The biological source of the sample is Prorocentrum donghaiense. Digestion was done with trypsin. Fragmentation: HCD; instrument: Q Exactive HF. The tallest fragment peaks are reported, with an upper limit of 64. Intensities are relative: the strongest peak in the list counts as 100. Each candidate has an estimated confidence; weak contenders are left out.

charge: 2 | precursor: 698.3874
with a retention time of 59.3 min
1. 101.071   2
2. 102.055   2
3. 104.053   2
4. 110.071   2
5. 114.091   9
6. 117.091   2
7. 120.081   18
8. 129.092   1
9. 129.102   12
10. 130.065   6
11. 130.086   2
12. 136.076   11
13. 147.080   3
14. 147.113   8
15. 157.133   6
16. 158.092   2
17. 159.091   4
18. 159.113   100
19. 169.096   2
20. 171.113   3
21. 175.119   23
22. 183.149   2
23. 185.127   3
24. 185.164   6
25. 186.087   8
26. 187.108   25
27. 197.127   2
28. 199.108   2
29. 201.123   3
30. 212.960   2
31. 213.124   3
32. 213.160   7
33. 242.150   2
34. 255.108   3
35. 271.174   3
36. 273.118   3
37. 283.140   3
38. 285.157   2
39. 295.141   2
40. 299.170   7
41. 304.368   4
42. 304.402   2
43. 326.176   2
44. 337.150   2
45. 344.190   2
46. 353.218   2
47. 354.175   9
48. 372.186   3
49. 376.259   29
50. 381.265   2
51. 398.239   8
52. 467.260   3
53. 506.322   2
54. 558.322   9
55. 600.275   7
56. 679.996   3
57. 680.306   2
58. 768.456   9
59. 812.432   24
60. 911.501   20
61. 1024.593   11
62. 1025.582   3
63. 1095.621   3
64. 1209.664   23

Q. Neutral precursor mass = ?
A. (m/z − 1.00728) × 2 = 1394.760 Da.

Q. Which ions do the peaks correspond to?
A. 175.119 (y1 +R); 600.275 (y4 +FYD); 812.432 (y6 +LV); 911.501 (y7 +V); 1024.593 (y8 +L); 1095.621 (y9 +A); 1209.664 (y11 +GG); 187.108 (b2 +SV); 372.186 (b5 +GGA); 158.092 (y1-17); 273.118 (y2-17); 169.096 (b2-18); 283.140 (b4-18); 354.175 (b5-18); 467.260 (b6-18); 159.113 (a2); 157.133 (internal AL-28); 185.127 (internal AL); 185.164 (internal LV-28); 186.087 (internal GGA); 213.160 (internal LV); 242.150 (internal GAL); 285.157 (internal VGGA); 299.170 (internal GGAL); 120.081 (immonium F); 136.076 (immonium Y)

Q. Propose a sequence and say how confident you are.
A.
* SVGGALVLVFYDR (0.99)

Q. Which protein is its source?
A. ADP/ATP translocase (PCOR1329_LOCUS15689, A0ABN9QYF4, Prorocentrum cordatum), residues 326 to 338 (shared; other genes: 2).

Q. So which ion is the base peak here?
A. That peak, m/z 159.113, is a2: the first 2 residues (SV), charge 1+, minus CO.